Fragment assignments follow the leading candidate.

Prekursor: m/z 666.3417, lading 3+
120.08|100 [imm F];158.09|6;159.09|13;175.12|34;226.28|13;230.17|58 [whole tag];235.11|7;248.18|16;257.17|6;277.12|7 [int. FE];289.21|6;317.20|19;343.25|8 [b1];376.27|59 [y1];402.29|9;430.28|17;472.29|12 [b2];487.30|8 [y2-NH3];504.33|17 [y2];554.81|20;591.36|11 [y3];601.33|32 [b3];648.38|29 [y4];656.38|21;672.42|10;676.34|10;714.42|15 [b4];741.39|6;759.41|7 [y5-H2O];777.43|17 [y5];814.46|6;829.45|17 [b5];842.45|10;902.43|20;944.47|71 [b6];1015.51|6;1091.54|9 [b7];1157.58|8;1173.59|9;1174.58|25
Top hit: (tmt)-LEELDDFEEGSQK(tmt)
Chance of being right: 99%
Formula: C81[13C]8H139N17[15N]2O32
Theoretical neutral mass: 1996.0043 Da
Error: -0.5 ppm
Matched intensity: 62%
Bonds covered: 12 of 12
From protein: VPS35 endosomal protein-sorting factor-like (VPS35L, Q7Z3J2)
Position in protein: 162-174
Protein's organism: Homo sapiens

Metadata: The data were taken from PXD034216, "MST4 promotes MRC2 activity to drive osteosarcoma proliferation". The sample was obtained from Homo sapiens. Sample details: strain: SaOS-2; material: osteosarcoma cells; tmt mix: MST4 overexpression and empty vector control, three replicates each. Enzyme used for proteolysis: trypsin. Acquired on Orbitrap Fusion with HCD.